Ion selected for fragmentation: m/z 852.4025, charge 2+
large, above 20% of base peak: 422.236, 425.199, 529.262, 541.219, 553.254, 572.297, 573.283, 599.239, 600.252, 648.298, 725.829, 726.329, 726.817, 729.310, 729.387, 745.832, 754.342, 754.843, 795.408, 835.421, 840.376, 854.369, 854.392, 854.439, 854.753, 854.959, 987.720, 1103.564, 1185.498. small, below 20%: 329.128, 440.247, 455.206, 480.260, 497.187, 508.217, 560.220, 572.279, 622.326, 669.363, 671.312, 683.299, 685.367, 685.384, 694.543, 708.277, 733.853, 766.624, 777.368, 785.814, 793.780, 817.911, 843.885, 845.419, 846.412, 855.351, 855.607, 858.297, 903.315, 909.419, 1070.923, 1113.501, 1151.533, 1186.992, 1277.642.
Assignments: 425.199 -> y3; 553.254 -> y4; 725.829 -> y13++; 754.342 -> y14++; 422.236 -> b5; 909.419 -> b10; 1151.533 -> b12; 777.368 -> y6-H2O; 745.832 -> y14-NH3++; 843.885 -> prec-NH3++; 726.329 -> y13++ isotope; 754.843 -> y14++ isotope
Possible identities:
1. PVGPAGGNQMLEQYDK (45%)
Neutral mass: 1702.790 Da

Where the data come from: Sample conditions: organism: Macaca fascicularis; material: sperm. Proteins were cut into peptides with trypsin. Measurements were performed with timsTOF Pro as the instrument.